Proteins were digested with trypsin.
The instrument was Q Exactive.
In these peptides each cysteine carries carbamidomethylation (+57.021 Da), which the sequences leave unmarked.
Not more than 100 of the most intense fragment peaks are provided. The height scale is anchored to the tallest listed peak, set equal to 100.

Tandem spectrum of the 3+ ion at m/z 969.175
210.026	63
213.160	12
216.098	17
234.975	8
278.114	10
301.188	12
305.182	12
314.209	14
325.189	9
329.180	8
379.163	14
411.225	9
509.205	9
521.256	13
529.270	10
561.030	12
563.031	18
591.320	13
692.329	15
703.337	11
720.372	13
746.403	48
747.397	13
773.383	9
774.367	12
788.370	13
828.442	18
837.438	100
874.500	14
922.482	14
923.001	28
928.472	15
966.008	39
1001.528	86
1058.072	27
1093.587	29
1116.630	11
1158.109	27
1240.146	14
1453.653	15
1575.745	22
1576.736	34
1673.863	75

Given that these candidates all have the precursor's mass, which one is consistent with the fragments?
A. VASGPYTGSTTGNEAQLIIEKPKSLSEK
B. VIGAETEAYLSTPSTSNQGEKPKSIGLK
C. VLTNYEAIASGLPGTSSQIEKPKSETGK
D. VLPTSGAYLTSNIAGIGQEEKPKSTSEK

Best fit: C
How many b and y ions match? 0 for A, 1 for B, 16 for C and 1 for D.

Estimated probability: 99%
Annotation: 213.160 is b2 | 216.098 is TN internal | 278.114 is NY internal | 305.182 is y3 | 314.209 is b3 | 325.189 is GLPG internal | 329.180 is LTN internal | 379.163 is TNY internal | 411.225 is b4-NH3 | 521.256 is y5 | 591.320 is b5 | 703.337 is b6-NH3 | 746.403 is y7 | 773.383 is b7-H2O | 774.367 is b7-NH3 | 828.442 is y16-H2O++ | 837.438 is y16++ | 874.500 is y8 | 922.482 is y18++ | 966.008 is y19++ | 1001.528 is y20++ | 1058.072 is y21++ | 1093.587 is y22++ | 1116.630 is y10 | 1158.109 is y23++ | 1673.863 is y16